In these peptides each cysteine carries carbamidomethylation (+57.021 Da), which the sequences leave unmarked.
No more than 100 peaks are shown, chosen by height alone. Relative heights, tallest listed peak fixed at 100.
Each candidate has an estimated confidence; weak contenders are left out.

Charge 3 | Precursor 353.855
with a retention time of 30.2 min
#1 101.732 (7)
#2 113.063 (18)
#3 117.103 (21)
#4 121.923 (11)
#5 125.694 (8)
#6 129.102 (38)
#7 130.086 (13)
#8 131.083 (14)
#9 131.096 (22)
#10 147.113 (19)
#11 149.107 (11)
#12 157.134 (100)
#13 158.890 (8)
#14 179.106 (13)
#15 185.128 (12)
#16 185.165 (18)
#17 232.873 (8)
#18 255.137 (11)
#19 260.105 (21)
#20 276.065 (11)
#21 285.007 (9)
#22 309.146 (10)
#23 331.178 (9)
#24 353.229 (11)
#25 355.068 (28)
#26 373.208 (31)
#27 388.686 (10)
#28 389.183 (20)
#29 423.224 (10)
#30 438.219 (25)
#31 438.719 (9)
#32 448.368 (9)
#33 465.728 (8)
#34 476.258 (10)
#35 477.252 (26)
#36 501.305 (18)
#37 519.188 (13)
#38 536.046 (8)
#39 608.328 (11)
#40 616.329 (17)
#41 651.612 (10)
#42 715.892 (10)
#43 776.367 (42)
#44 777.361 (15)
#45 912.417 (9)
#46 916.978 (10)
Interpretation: AIVCDKPEK [99%]
Monoisotopic mass: 1058.5430 Da
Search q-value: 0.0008
Organism: Physcomitrium patens
Measured neutral mass: 1058.543 Da
Cleavage: one end was not made by the enzyme
Residues the ladder does not order: A1-I2, P7-E8
Ions assigned: a2 (157.134); y6 (776.367); y1-H2O (129.102); y3 (373.208); y7^2+ (438.219); y1 (147.113); y4 (501.305); y5 (616.329); y1-NH3 (130.086); b2 (185.128); y6^2+ (388.686); y7^2+ isotope (438.719)

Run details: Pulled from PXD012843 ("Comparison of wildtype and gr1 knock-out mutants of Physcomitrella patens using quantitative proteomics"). The sample was prepared from Physcomitrium patens. The sample: material: protonema; treatment: low light; mixed genotypes: wild type background (plastid roGFP2 sensor line) and gr1 knockout. Enzyme: trypsin. Spectra from Q Exactive, fragmentation method HCD.